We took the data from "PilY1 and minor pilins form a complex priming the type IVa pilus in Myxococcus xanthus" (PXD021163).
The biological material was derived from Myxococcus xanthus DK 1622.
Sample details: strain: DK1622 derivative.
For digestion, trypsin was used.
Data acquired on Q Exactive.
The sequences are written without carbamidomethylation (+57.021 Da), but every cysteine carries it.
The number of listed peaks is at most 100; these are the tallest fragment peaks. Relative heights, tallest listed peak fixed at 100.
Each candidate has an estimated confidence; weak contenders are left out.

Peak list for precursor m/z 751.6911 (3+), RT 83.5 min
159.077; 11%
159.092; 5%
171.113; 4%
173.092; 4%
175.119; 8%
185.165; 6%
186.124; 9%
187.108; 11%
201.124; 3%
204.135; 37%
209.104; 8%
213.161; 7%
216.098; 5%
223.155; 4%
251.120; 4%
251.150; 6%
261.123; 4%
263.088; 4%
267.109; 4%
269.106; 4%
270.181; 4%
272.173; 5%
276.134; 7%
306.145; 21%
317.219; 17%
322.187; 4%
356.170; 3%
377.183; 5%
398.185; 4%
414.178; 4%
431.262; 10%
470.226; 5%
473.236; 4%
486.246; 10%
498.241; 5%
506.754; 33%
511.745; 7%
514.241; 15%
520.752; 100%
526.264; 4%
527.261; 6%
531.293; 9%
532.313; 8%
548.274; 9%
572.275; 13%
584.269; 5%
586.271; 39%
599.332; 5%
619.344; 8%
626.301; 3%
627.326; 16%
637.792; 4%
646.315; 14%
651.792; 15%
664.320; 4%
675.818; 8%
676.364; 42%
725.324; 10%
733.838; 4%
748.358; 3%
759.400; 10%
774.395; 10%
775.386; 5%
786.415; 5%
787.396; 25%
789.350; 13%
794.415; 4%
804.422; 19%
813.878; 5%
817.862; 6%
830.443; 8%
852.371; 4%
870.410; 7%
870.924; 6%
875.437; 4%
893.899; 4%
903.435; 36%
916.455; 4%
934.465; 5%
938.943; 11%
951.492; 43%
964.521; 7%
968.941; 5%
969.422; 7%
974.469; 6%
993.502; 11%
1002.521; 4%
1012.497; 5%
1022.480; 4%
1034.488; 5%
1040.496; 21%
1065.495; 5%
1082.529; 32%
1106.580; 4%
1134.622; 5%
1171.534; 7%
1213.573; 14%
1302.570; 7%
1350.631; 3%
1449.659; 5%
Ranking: {"TGFAHLFEHMMFQGSTNLGK": 0.99}
Modifications: none; Formula: C101H149N27O28S2; Precursor error: +0.4 ppm; Share of listed intensity explained: 74%; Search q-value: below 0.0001; Organism: Myxococcus xanthus; Residues whose order the peaks leave open: T1-G2, G19-K20
Marked peaks:
m/z 520.75: b9^2
m/z 951.49: y9
m/z 676.36: y7
m/z 586.27: b10^2
m/z 204.14: y2
m/z 903.44: b8
m/z 1082.53: y10
m/z 787.40: y8-NH3
m/z 306.15: b3
m/z 1040.50: b9
m/z 804.42: y8
m/z 317.22: y3
m/z 627.33: b6
m/z 514.24: b5
m/z 651.79: b11^2
m/z 1213.57: y11
m/z 789.35: b13^2
m/z 187.11: y2-NH3
m/z 938.94: y16^2
m/z 159.08: b2
m/z 486.25: a5
m/z 431.26: y4
m/z 774.40: b7
m/z 725.32: b12^2
m/z 186.12: y2-H2O
m/z 209.10: int AH
m/z 532.31: y5
m/z 619.34: y6
m/z 675.82: y12^2
m/z 511.75: b9-H2O^2
m/z 870.41: y15^2
m/z 1171.53: b10
m/z 1302.57: b11
m/z 276.13: int FQ
m/z 974.47: y17^2
m/z 527.26: int HLFE
m/z 251.15: int HL
m/z 817.86: b14^2
m/z 786.42: y8-H2O
m/z 599.33: a6
m/z 1012.50: a9
m/z 813.88: y14^2
m/z 216.10: int TN
m/z 1449.66: b12
m/z 934.47: y9-NH3
m/z 377.18: b4
m/z 1065.50: y10-NH3
m/z 263.09: int MM
m/z 852.37: b15-H2O^2
m/z 267.11: int EH
m/z 414.18: int FEH
m/z 875.44: a8
m/z 171.11: int LG
m/z 269.11: int HM
m/z 223.16: int HL-CO
m/z 1022.48: b9-H2O
m/z 322.19: int AHL
m/z 356.17: int FAH
m/z 1350.63: y12